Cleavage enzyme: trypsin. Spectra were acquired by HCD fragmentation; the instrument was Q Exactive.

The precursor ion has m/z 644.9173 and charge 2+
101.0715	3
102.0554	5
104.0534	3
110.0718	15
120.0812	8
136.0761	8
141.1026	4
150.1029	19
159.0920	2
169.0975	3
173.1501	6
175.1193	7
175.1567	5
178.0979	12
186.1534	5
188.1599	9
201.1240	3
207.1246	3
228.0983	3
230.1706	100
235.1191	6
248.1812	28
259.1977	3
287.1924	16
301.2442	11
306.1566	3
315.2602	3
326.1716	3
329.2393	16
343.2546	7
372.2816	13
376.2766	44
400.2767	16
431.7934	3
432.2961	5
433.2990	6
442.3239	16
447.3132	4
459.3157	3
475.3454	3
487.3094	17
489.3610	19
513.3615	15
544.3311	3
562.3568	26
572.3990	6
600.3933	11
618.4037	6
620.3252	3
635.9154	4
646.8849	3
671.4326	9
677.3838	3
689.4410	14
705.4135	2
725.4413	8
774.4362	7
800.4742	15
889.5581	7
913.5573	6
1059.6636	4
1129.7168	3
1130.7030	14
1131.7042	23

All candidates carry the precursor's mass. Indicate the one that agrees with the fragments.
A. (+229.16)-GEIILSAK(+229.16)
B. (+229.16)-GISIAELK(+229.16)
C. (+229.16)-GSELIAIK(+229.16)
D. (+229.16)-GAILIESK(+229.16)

Option B.

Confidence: high
Fragment assignments:
376.28: y(1)
489.36: y(2)
618.40: y(3)
689.44: y(4)
889.56: y(6)
287.19: b(1)
400.28: b(2)
487.31: b(3)
600.39: b(4)
671.43: b(5)
800.47: b(6)
913.56: b(7)
259.20: a(1)
372.28: a(2)
459.32: a(3)
572.40: a(4)
635.92: precursor-18^2+
102.06: E immonium
230.17: cleaved tag